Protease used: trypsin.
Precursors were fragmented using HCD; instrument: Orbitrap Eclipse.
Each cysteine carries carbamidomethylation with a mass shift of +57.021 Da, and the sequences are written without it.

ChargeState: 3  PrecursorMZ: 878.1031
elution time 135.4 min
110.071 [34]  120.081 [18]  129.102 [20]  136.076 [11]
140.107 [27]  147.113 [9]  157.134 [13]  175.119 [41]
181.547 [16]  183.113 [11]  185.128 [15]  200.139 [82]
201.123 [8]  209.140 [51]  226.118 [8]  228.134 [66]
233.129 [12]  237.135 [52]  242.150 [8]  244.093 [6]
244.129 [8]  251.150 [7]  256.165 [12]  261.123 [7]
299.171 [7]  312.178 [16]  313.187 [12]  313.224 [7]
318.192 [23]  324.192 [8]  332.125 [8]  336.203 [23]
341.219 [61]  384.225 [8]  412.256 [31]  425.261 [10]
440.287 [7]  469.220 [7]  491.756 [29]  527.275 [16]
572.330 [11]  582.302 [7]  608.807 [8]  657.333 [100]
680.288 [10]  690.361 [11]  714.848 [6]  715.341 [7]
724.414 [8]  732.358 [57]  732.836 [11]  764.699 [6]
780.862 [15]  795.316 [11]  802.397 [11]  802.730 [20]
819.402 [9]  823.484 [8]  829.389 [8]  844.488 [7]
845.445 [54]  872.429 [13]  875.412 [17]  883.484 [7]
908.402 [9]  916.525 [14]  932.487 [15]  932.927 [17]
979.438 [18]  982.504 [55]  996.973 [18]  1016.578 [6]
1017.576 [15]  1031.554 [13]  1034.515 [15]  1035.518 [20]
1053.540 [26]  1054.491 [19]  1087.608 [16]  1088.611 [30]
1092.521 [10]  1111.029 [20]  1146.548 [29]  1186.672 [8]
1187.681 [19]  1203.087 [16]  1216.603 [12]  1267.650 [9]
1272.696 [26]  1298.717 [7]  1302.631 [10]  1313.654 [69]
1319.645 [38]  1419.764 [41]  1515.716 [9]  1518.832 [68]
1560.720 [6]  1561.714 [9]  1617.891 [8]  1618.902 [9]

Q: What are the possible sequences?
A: NLLALDKDSFSDPYAHICFLHR
How sure: confident
Next best: none found

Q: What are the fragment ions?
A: 175.119 y1 +R, 312.178 y2 +H, 425.261 y3 +L, 572.330 y4 +F, 732.358 y5 +C, 845.445 y6 +I, 982.504 y7 +H, 491.756 y7(2+), 1053.540 y8 +A, 527.275 y8(2+), 1216.603 y9 +Y, 608.807 y9(2+), 1313.654 y10 +P, 657.333 y10(2+), 714.848 y11(2+) +D, 1515.716 y12 +S, 875.412 y14(2+) +SF, 932.927 y15(2+) +D, 996.973 y16(2+) +K, 1054.491 y17(2+) +D, 1111.029 y18(2+) +L, 1146.548 y19(2+) +A, 764.699 y19(3+), 1203.087 y20(2+) +L, 802.397 y20(3+), 228.134 b2 +NL, 341.219 b3 +L, 412.256 b4 +A, 883.484 b8, 1319.645 b12, 715.341 y5-NH3, 324.192 b3-NH3, 1302.631 b12-NH3, 200.139 a2, 313.224 a3, 872.429 prec-NH3(3+), 157.134 int(LA-CO), 185.128 int(LA), 233.129 int(PY-CO), 244.129 int(DK), 251.150 int(HI), 261.123 int(PY), 469.220 int(PYAH), 582.302 int(PYAHI), 110.071 immonium H, 120.081 immonium F, 136.076 immonium Y, 802.730 y20(3+) isotope